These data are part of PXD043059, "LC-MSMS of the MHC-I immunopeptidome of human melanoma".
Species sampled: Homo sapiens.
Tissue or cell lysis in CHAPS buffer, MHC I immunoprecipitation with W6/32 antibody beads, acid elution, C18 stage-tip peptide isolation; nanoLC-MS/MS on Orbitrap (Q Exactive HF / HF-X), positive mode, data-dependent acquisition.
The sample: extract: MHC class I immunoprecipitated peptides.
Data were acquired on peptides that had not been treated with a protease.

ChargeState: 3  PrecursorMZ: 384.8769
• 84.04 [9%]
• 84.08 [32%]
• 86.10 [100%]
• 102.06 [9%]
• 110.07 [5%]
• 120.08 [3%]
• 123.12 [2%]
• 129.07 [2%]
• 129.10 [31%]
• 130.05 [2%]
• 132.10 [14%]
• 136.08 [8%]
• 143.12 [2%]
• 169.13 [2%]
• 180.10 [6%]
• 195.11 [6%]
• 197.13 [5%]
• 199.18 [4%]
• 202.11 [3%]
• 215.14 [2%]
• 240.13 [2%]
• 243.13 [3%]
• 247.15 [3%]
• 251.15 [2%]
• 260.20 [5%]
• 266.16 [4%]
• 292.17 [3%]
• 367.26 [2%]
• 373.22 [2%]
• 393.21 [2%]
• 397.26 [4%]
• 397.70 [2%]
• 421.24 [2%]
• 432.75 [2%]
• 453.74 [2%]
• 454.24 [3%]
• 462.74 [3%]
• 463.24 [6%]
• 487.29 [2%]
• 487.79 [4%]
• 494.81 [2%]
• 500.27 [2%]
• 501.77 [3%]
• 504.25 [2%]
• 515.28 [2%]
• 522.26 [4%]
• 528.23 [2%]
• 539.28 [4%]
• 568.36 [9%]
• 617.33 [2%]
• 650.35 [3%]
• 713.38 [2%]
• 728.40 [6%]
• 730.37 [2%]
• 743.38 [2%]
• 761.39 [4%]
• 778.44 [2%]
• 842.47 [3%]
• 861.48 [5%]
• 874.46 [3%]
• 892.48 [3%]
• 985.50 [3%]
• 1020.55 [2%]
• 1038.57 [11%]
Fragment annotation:
84.04 → immonium E-H2O
84.08 → immonium K-NH3
86.10 → immonium L/I
102.06 → immonium E
132.10 → y1
136.08 → immonium Y
243.13 → y2-H2O
292.17 → b2
373.22 → b6-H2O^2
393.21 → b3
500.27 → internal EKLE
504.25 → b4-H2O
522.26 → b4
650.35 → b5
743.38 → y6-NH3
892.48 → b7
Matches:
  KYTEKLEEI, 99%
Modified residues: none
Molecular formula: C52H85N11O18
Explained intensity: 51%
Bonds covered: 6 of 8
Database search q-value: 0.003
Observed mass: 1151.609 Da
Residues whose order the peaks leave open: K1-Y2, L6-E7